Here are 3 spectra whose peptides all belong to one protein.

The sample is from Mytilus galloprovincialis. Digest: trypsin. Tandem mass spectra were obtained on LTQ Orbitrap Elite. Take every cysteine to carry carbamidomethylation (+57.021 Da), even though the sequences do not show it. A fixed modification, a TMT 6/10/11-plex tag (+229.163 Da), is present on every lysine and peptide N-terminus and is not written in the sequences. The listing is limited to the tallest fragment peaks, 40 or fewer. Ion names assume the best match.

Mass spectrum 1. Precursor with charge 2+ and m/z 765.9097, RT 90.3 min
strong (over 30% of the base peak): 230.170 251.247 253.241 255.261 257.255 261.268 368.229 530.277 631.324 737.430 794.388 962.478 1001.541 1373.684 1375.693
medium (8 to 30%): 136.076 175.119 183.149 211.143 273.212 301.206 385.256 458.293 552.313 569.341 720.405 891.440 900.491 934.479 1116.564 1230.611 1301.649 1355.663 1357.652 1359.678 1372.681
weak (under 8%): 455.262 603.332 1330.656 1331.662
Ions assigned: immonium Y 136.08, y1 175.12, internal PL-CO 183.15, internal PL 211.14, intact tag 230.17, a1 273.21, b1 301.21, y3-NH3 368.23, y3 385.26, y4-NH3 455.26, b3 530.28, y5-NH3 552.31, y5 569.34, a4 603.33, b4 631.32, y7-NH3 720.41, y7 737.43, b5 794.39, b6 891.44, y8 900.49, a7 934.48, b7 962.48, y9 1001.54, y10 1116.56, y11 1230.61
Plausible peptides: {"ANDTYPAPSPLR": "99%"}

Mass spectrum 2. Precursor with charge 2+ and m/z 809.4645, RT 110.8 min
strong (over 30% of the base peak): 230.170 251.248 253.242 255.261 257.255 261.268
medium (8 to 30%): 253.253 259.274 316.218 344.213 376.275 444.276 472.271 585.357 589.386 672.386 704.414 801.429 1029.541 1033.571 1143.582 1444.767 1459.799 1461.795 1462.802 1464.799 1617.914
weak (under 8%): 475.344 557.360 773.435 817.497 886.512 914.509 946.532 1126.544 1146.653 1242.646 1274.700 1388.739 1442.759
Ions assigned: intact tag 230.17, a1 316.22, b1 344.21, y1 376.28, a2 444.28, b2 472.27, y2 475.34, a3 557.36, b3 585.36, y3 589.39, b4 672.39, y4 704.41, a5 773.44, b5 801.43, y5 817.50, b6 914.51, y6 946.53, b7 1029.54, y7 1033.57, b8 1143.58, y8 1146.65, b9 1242.65, parent 1617.91
Plausible peptides: {"NQLSELDNVK": "99%"}

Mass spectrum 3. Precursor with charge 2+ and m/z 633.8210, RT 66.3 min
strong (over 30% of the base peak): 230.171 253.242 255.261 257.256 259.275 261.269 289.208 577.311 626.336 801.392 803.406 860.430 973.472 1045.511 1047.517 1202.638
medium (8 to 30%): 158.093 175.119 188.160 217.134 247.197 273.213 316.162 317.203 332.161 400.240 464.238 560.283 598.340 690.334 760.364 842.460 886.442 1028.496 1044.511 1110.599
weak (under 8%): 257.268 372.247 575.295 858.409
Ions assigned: y1-NH3 158.09, y1 175.12, intact tag 230.17, a1 289.21, y3-NH3 316.16, b1 317.20, internal PFS 332.16, b2-CH4SO 400.24, b2 464.24, y5-NH3 560.28, y5 577.31, b4-CH4SO 626.34, b4 690.33, y7 803.41, y8-CH4SO 886.44
Plausible peptides: {"SM(+15.99)PEPFSAR": "99%"}

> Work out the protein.
Tektin (MGAL_10B026084, A0A8B6GHQ1).

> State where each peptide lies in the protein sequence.
ANDTYPAPSPLR (73-84), SMPEPFSAR (112-120), NQLSELDNVK (121-130).

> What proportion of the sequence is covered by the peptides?
Residue count: 31 covered of 541 total (6%).